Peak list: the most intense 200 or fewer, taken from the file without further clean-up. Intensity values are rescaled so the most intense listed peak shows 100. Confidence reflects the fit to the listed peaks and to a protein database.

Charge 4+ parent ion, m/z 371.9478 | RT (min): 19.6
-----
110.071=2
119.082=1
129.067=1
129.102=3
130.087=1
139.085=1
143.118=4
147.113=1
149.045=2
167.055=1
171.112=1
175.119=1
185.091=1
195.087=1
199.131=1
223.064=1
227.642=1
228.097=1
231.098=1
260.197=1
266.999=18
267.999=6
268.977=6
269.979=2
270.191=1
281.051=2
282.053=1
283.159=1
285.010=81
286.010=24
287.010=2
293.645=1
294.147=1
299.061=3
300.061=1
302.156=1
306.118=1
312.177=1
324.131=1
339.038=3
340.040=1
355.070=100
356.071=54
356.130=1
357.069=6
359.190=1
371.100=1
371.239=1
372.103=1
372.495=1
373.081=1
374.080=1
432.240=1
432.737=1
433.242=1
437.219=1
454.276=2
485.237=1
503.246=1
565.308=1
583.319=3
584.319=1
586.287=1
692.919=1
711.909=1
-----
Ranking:
  KETSGTQGIEGHLK, probability 60%
Observed mass: 1483.762 Da
Peak identities: 147.113 y(1) +K | 260.197 y(2) +L | 199.131 y(3)++ +H | 454.276 y(4) +G | 227.642 y(4)++ | 583.319 y(5) +E | 359.190 b(3) +KET | 503.246 b(5) +SG | 129.102 y(1)-H2O | 130.087 y(1)-NH3 | 565.308 y(5)-H2O | 283.159 y(5)-H2O++ | 432.240 y(8)-H2O++ | 432.737 y(8)-NH3++ | 485.237 b(5)-H2O | 586.287 b(6)-H2O | 293.645 b(6)-H2O++ | 110.071 immonium H | 294.147 b(6)-H2O++ isotope | 433.242 y(8)-NH3++ isotope | 584.319 y(5) isotope

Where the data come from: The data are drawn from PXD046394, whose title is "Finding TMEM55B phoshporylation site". Material from Homo sapiens was analysed. Recorded for this sample: strain: U2OS; material: cells; genotype: TMEM55B wild type-GFP expression (adenovirus); extract: GFP pull-down, gel band, chymotrypsin digest. The instrument in this experiment was Orbitrap Fusion Lumos; ions were fragmented by HCD.